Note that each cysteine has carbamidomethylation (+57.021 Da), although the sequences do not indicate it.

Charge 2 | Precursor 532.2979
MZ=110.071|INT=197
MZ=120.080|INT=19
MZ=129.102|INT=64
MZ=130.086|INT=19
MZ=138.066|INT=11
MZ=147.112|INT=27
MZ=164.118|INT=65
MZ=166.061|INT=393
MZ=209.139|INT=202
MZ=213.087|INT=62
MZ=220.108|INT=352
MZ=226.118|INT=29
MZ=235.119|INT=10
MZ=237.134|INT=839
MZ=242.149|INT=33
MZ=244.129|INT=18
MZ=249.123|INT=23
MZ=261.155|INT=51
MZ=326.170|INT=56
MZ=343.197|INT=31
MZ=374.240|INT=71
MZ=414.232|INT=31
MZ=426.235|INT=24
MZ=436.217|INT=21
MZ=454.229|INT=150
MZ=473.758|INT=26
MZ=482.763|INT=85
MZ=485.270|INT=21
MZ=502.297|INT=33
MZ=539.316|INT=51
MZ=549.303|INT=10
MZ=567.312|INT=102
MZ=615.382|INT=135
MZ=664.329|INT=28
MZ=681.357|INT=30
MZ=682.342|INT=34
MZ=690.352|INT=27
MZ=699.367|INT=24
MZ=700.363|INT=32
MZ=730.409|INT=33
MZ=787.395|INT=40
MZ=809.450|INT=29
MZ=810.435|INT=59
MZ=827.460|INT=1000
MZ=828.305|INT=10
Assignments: y(1) = 147.112 | y(2) = 261.155 | y(3) = 374.240 | y(4) = 502.297 | y(5) = 615.382 | y(6) = 730.409 | y(7) = 827.460 | y(7)++ = 414.232 | y(8)++ = 482.763 | b(2) = 237.134 | b(6) = 690.352 | y(1)-H2O = 129.102 | y(1)-NH3 = 130.086 | y(2)-NH3 = 244.129 | y(4)-NH3 = 485.270 | y(7)-H2O = 809.450 | y(7)-NH3 = 810.435 | y(8)-H2O++ = 473.758 | a(2) = 209.139 | int. PD = 213.087 | int. HP = 235.119 | int. LQ = 242.149 | int. PDL = 326.170 | int. PDLQ = 454.229 | int. PDLQL = 567.312 | int. PDLQLN = 681.357 | immonium H = 110.071
Call: VHPDLQLNK
Match probability: 0.99
Modified residues: none
Molecular formula: C47H78N14O14
Monoisotopic mass: 1062.5822 Da
Matched intensity: 74%
Cleavages seen: 8 of 8
Source protein: 2-Hydroxyacid oxidase 2 (HAO2, Q9NYQ3)
Position in protein: 131-139
Measured neutral mass: 1062.581 Da
Order not shown by the fragments: none

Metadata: Sampled organism(s): Homo sapiens. Peptides were fragmented with HCD.